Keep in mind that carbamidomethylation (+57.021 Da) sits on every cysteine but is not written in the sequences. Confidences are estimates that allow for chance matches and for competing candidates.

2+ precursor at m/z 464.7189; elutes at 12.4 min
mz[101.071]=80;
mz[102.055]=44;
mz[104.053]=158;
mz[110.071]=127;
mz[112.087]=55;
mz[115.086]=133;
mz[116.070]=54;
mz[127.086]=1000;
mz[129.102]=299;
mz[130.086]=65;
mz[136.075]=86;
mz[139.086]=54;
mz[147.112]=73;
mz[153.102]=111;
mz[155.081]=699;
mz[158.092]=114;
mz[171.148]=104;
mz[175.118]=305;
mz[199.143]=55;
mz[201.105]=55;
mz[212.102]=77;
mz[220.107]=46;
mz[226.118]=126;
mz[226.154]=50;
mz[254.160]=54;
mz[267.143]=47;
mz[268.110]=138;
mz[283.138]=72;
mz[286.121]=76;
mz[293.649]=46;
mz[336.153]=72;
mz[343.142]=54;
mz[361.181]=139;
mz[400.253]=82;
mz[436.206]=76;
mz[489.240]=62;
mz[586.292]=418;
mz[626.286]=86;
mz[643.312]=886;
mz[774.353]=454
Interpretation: GPMGPQGER
Confidence: high
PTMs: none | Elemental formula: C37H61N13O13S | Theoretical neutral mass: 927.4233 Da | Mass error: -0.0 ppm | Bonds covered: 7 of 8 | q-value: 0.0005 | Protein: Bm10495 (Bm10495, A0A1P6CFM9) | Observed mass: 927.423 Da
Peak identities: Imm-Q 101.07, Imm-E 102.06, Imm-M 104.05, Imm-R-NH3 112.09, a2 127.09, b2 155.08, y1-NH3 158.09, y1 175.12, internal PQ 226.12, b3-H2O 268.11, internal GPQ 283.14, b3 286.12, y5++ 293.65, b4 343.14, y3 361.18, y8++ 436.21, y4 489.24, y5 586.29, y6-NH3 626.29, y6 643.31, y7 774.35

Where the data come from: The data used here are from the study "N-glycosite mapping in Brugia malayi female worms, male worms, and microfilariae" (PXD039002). The biological material was derived from Brugia malayi. Recorded for this sample: material: microfilariae; time: microfilariae; treatment: PNGase F deglycosylation in 18O water; extract: total tryptic peptides (no enrichment). Enzyme used for proteolysis: trypsin. Note that the data were acquired on Q Exactive with HCD fragmentation.